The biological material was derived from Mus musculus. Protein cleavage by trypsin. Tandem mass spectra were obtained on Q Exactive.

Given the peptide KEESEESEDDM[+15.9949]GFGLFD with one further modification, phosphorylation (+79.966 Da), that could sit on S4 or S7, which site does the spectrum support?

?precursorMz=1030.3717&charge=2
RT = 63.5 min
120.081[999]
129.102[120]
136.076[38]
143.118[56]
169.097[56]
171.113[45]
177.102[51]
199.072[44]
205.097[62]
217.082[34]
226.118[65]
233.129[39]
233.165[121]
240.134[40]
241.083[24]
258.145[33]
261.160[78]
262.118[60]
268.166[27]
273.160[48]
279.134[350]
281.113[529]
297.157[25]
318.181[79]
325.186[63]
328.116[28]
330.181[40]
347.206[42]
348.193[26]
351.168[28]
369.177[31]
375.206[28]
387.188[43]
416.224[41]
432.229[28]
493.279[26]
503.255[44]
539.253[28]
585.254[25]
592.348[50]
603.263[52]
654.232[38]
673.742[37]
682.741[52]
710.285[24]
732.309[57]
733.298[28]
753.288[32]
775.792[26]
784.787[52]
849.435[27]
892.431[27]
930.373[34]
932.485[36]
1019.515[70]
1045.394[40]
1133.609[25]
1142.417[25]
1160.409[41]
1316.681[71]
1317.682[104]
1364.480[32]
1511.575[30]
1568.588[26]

Evidence: b5 at 603.263 and b6 at 732.309. Fits S7. Does not fit S4. S7 carries the modification: KEESEES[+79.9663]EDDM[+15.9949]GFGLFD.

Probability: 99%
Peaks accounted for: 281.113 (y2 +FD) | 258.145 (b2 +KE) | 387.188 (b3 +E) | 603.263 (b5 +SE) | 732.309 (b6 +E) | 240.134 (b2-H2O) | 369.177 (b3-H2O) | 585.254 (b5-H2O) | 930.373 (b8-H3PO4) | 1045.394 (b9-H3PO4) | 654.232 (b11-H3PO4^2) | 1364.480 (b12-H3PO4) | 682.741 (b12-H3PO4^2) | 784.787 (b14-H3PO4^2) | 143.118 (internal GL-CO) | 171.113 (internal GL) | 177.102 (internal GF-CO) | 199.072 (internal ES-H2O) | 205.097 (internal GF) | 217.082 (internal ES) | 233.165 (internal LF-CO) | 261.160 (internal LF) | 262.118 (internal GFG) | 318.181 (internal FGL) | 375.206 (internal GFGL) | 120.081 (immonium F)